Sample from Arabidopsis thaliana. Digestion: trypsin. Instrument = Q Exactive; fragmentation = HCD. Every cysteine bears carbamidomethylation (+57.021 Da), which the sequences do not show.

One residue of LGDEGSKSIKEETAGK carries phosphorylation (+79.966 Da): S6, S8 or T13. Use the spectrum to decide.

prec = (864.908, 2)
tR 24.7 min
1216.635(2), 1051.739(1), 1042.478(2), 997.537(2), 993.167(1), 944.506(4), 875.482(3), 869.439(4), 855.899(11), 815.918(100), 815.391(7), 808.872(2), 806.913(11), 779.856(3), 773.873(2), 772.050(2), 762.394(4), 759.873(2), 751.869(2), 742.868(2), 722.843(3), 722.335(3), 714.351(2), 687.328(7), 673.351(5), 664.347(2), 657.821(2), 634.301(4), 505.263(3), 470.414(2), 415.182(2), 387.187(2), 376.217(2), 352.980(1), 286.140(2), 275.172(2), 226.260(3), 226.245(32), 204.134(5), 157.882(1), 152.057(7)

S8 accounts for b7 at 687.328 and y9 at 1042.478, which S6 cannot do. What is seen for y6 at 634.301, y7 at 762.394 and y8 at 875.482 fits S8 and does not fit T13. It sits on S8: LGDEGSKS(+79.97)IKEETAGK.

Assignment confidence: very strong
Annotated peaks: prec-H3PO4²⁺ 815.918 | prec-H2O²⁺ 855.899 | b7 687.328 | y13-H3PO4²⁺ 673.351 | y2 204.134 | y9-H3PO4 944.506 | b9-H3PO4 869.439 | y6 634.301 | y7 762.394 | y8 875.482 | y13²⁺ M+1 722.843 | y14²⁺ 779.856 | y13²⁺ 722.335 | y5 505.263 | y12-H3PO4 1216.635 | b3 286.140 | b10-H3PO4 997.537 | y9 1042.478 | y3 275.172 | a4 387.187 | b4 415.182 | b14-H3PO4²⁺ 714.351 | y12²⁺ 657.821 | b15-H3PO4²⁺ 742.868 | y4 376.217